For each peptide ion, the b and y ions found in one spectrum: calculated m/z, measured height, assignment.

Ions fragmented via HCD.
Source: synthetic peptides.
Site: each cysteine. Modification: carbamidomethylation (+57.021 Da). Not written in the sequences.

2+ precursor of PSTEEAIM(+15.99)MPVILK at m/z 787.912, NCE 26
147.1128; 28 y1,
185.0921; 29 b2,
260.1969; 59 y2,
286.1397; 16 b3,
373.2809; 32 y3,
415.1823; 45 b4,
472.3493; 2 y4,
544.2249; 53 b5,
569.4021; 61 y5,
580.8245; 5 y10++,
615.2620; 65 b6,
695.8696; 11 y12++,
700.4426; 45 y6,
728.3461; 37 b7,
739.3857; 2 y13++,
847.4780; 100 y7,
875.3815; 25 b8,
960.5621; 70 y8,
1006.4220; 34 b9,
1031.5991; 84 y9,
1160.6417; 56 y10,
1202.5432; 31 b11,
1289.6843; 28 y11,
1315.6272; 24 b12,
1390.7321; 24 y12,
1428.7113; 5 b13,
1477.7640; 14 y13

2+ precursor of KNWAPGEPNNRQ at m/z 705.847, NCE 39
147.0764; 12 y1,
243.1452; 12 b2,
303.1775; 2 y2,
417.2205; 3 y3,
429.2245; 7 b3,
456.2201; 5 y8++,
500.2616; 14 b4,
531.2634; 1 y4,
628.3162; 44 y5,
757.3588; 3 y6,
783.3784; 14 b7,
814.3802; 9 y7,
911.4330; 100 y8,
982.4701; 24 y9,
1168.5494; 14 y10,
1282.5923; 6 y11

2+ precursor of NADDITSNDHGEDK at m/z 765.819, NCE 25
147.1128; 7 y1,
186.0873; 36 b2,
262.1397; 14 y2,
301.1143; 10 b3,
416.1412; 54 b4,
448.2038; 15 y4,
501.7098; 2 y9++,
529.2253; 22 b5,
558.2518; 7 y10++,
585.2627; 19 y5,
615.7653; 19 y11++,
630.2729; 8 b6,
673.2787; 54 y12++,
700.2897; 10 y6,
708.7973; 27 y13++,
717.3050; 1 b7,
814.3326; 12 y7,
901.3646; 40 y8,
946.3748; 5 b9,
1002.4123; 100 y9,
1083.4337; 11 b10,
1115.4963; 25 y10,
1140.4552; 2 b11,
1230.5233; 23 y11,
1269.4978; 13 b12,
1345.5503; 30 y12,
1384.5248; 9 b13

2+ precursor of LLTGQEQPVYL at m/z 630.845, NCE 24
132.1019; 12 y1,
227.1754; 6 b2,
295.1652; 100 y2,
328.2231; 2 b3,
394.2336; 1 y3,
491.2864; 23 y4,
513.3031; 4 b5,
619.3450; 3 y5,
642.3457; 7 b6,
770.4043; 45 b7,
867.4570; 5 b8,
966.5255; 96 b9,
1129.5887; 13 b10